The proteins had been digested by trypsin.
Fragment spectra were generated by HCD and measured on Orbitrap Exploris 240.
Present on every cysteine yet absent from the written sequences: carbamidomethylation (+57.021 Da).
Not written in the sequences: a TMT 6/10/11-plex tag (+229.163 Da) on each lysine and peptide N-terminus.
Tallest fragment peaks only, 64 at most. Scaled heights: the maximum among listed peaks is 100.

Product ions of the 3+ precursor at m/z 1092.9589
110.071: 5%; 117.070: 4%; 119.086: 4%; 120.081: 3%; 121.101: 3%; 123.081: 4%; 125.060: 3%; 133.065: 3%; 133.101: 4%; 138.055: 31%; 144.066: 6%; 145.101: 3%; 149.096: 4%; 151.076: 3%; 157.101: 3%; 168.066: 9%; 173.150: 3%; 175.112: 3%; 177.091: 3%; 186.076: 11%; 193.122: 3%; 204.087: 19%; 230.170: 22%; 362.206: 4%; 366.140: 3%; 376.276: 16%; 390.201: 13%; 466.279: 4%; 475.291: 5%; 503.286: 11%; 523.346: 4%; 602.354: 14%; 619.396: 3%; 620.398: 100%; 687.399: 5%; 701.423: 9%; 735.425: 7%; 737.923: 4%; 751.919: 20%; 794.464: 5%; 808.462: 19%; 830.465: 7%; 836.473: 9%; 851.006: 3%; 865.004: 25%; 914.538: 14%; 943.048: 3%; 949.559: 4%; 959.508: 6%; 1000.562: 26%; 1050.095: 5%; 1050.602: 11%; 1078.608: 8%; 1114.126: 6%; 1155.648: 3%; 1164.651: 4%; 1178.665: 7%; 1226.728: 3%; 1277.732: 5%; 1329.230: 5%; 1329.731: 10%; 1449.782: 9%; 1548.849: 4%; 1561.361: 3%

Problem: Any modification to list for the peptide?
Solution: The answer is no.

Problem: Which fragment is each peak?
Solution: y(1)+ +K (376.276); y(2)+ +F (523.346); y(3)+ +P (620.398); y(4)+ +D (735.425); y(5)+ +T (836.473); y(6)+ +I (949.559); y(7)+ +T (1050.602); y(9)+ +GA (1178.665); y(10)+ +V (1277.732); y(12)+ +GD (1449.782); y(13)+ +V (1548.849); b(1)+ +C (390.201); b(2)+ +I (503.286); b(3)+ +V (602.354); b(4)+ +V (701.423); b(5)+ +E (830.465); b(6)+ +E (959.508); b(8)++ +GK (687.399); b(9)++ +E (751.919); b(10)++ +I (808.462); b(11)++ +L (865.004); b(12)++ +V (914.538); b(13)++ +G (943.048); b(14)++ +D (1000.562); b(15)++ +V (1050.095); b(16)++ +G (1078.608); b(17)++ +A (1114.126); b(18)++ +T (1164.651); b(21)++ +ITD (1329.230); y(6)-H2O++ (466.279); y(21)-NH3++ (1329.731); b(18)-H2O++ (1155.648); a(1)+ (362.206); a(2)+ (475.291); F immonium (120.081); cleaved tag (230.170)

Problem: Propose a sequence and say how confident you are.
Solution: CIVVEEGKEILVGDVGATITDPFK
Estimated probability: 0.99

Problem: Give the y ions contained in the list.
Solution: y1, y2, y3, y4, y5, y6, y7, y9, y10, y12 and y13.

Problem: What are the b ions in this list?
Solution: b1, b2, b3, b4, b5, b6, b8, b9, b10, b11, b12, b13, b14, b15, b16, b17, b18 and b21.

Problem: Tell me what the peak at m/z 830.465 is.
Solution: The ion observed at m/z 830.465 is b(5)+. It represents the first 5 residues (CIVVE), charge 1+.

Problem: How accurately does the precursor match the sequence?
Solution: The calculated m/z equals 1092.9505; accordingly, the error equals +7.7 ppm.